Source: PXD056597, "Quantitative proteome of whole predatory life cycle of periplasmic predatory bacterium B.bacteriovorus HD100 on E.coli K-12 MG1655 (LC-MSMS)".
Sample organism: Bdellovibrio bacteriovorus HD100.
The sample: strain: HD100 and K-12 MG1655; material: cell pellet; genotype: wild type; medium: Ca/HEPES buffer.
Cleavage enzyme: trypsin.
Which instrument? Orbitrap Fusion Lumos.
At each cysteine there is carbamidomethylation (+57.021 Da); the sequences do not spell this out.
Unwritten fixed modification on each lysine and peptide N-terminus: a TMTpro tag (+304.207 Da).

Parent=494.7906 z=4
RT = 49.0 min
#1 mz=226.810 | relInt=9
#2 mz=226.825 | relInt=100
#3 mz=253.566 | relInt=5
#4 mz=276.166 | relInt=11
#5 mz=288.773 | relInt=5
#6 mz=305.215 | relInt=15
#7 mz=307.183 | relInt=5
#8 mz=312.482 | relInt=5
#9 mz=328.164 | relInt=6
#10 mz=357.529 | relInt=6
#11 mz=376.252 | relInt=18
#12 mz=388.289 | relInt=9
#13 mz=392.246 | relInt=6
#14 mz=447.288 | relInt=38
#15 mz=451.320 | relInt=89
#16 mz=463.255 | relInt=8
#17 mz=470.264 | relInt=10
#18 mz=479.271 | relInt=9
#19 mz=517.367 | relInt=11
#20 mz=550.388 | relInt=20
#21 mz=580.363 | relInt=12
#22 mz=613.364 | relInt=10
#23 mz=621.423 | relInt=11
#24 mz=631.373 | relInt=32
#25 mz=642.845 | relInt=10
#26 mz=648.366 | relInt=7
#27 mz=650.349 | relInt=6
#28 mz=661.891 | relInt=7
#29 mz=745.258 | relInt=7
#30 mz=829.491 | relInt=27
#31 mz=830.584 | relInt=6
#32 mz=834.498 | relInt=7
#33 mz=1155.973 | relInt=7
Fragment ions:
451.320 y1
447.288 b2
631.373 b4
550.388 y2
376.252 b1
305.215 cleaved tag
621.423 y3
613.364 b4-18
328.164 int. AAQG
Candidates:
1. AAPSPAASAAQGAAVK [good, 90%]
Chemical formula: C74[13C]14H148N20[15N]4O26; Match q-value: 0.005; Species: Bdellovibrio bacteriovorus; Precursor neutral mass: 1975.133 Da